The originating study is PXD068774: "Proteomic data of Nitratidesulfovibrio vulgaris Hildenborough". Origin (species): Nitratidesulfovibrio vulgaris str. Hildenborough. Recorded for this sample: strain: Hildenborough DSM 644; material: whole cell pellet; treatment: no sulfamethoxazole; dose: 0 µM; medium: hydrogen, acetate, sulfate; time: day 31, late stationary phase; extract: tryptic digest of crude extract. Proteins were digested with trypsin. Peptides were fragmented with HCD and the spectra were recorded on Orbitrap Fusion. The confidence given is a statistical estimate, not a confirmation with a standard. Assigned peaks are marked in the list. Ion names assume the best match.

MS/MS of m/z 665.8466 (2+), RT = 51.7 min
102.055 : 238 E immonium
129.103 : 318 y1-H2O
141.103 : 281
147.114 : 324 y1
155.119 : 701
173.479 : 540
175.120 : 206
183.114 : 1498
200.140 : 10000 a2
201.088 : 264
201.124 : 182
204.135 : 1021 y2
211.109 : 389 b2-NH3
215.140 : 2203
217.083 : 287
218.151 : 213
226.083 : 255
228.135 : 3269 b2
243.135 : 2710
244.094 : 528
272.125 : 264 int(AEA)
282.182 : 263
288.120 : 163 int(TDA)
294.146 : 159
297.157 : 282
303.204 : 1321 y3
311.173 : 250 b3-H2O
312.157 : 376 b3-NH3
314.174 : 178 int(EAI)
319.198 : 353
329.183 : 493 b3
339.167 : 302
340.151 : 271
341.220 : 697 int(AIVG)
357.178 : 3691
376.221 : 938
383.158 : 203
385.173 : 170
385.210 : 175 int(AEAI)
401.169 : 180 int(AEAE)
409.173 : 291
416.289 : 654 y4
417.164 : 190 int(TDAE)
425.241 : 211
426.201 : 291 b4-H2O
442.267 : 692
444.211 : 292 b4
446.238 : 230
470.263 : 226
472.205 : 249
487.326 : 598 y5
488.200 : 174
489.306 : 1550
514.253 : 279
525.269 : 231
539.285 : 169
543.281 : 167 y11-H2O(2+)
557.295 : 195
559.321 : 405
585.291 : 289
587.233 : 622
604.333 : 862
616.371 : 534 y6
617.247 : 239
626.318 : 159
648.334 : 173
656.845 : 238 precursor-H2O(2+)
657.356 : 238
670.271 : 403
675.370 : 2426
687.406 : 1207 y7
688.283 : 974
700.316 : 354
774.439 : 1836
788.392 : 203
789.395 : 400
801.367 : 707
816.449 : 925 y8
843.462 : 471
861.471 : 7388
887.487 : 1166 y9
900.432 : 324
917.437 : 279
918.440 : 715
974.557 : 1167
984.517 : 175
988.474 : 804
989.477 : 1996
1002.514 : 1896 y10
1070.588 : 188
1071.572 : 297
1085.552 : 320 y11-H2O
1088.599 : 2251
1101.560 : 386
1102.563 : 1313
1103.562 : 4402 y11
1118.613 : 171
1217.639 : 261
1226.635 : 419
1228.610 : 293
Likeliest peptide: NLTDAEAEAIVGK (prob. 0.99)
Modified residues: none
Chemical formula: C56H95N15O22
Share of listed intensity explained: 39%
Backbone bonds with an ion: 11 of 12
Protein match: Catalase (katA, Q72WJ8)
Protein positions: 223-235
Species: Nitratidesulfovibrio vulgaris
Observed mass: 1329.679 Da
Order not shown by the fragments: N1-L2
Likely also present: LENISVADLGTAK [z=2] - y2 218.151, b2 243.135, y3 319.198, b3 357.178, y4 376.221, b4 470.263, y5 489.306, b5 557.295, y6 604.333, y7 675.370, y8 774.439, y9 861.471, y10 974.557, y11 1088.599, y12 1217.639